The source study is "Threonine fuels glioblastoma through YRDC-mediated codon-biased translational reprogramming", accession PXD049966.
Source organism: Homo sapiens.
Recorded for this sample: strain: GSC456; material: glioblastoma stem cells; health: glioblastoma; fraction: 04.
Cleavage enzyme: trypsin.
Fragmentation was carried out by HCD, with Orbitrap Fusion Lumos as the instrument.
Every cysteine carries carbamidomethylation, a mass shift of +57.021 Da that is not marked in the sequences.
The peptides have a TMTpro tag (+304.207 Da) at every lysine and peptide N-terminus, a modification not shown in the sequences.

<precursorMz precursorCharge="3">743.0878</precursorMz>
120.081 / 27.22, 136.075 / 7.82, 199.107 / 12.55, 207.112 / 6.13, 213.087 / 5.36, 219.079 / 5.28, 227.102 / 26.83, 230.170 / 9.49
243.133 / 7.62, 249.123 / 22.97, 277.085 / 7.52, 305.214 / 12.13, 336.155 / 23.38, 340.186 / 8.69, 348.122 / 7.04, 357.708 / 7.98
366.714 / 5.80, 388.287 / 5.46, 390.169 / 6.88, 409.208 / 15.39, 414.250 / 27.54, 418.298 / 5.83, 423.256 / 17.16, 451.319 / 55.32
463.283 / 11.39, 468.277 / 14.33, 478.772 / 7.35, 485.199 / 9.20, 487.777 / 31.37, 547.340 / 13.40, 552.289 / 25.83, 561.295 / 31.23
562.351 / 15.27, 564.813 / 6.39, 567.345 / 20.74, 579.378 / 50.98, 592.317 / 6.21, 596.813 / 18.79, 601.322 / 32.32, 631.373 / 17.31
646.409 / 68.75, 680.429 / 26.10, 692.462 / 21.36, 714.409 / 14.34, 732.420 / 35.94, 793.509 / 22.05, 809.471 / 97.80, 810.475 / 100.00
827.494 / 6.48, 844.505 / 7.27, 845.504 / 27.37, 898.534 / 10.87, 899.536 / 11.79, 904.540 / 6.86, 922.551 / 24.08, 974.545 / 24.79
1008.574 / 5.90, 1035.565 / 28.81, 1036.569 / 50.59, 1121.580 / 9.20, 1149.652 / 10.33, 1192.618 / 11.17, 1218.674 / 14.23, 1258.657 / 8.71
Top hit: ASPATIEM(ox)AIETLQK 0.99
Monoisotopic mass: 2226.2427 Da
Error: -0.5 ppm
Matched intensity: 29%
Bonds covered: 12 of 14
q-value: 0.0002
From protein: Transcription factor RFX3 (RFX3, P48380)
Location: 154-168
Order not fixed by the main ion series: A1-S2, P3-A4
Fragment matches: y1+ = 451.32 | y2+ = 579.38 | b5+ = 732.42 | b6+ = 845.50 | b7+ = 974.55 | y5+ = 922.55 | y4+ = 793.51 | y3+ = 692.46 | b4+ = 631.37 | y2-NH3+ = 562.35 | b5-H2O+ = 714.41 | intact tag = 305.21 | b2+ = 463.28 | b9+ = 1192.62 | b8+ = 1121.58 | internal-EM(ox)A = 348.12 | internal-IEM(ox) = 390.17 | y5-H2O+ = 904.54 | b6-H2O+ = 827.49